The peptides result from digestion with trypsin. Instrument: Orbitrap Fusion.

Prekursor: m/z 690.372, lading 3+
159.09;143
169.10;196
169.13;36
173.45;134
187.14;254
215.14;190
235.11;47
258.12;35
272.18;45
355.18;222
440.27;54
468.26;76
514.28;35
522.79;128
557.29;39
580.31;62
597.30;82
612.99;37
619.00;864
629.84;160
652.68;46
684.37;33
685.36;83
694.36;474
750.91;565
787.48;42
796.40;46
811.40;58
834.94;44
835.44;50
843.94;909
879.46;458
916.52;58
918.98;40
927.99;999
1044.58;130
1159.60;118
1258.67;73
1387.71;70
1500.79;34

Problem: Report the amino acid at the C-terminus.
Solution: Lysine (K)

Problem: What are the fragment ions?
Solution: {"159.09": "immonium W", "169.10": "internal-PA", "187.14": "a2", "215.14": "b2", "258.12": "internal-AW", "355.18": "internal-PAW", "468.26": "internal-PAWL", "514.28": "y9-17(2+)", "522.79": "y9(2+)", "580.31": "y10(2+)", "597.30": "internal-PAWLE", "619.00": "y16(3+)", "629.84": "y11(2+)", "652.68": "y17(3+)", "684.37": "precursor-18(3+)", "685.36": "y12-18(2+)", "694.36": "y12(2+)", "750.91": "y13(2+)", "787.48": "y7", "834.94": "y14-18(2+)", "835.44": "y14-17(2+)", "843.94": "y14(2+)", "879.46": "y15(2+)", "916.52": "y8", "918.98": "y16-18(2+)", "927.99": "y16(2+)", "1044.58": "y9", "1159.60": "y10", "1258.67": "y11", "1387.71": "y12", "1500.79": "y13"}

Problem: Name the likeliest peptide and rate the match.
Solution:
* LTPAWLEVDQENLRGTVK [99%]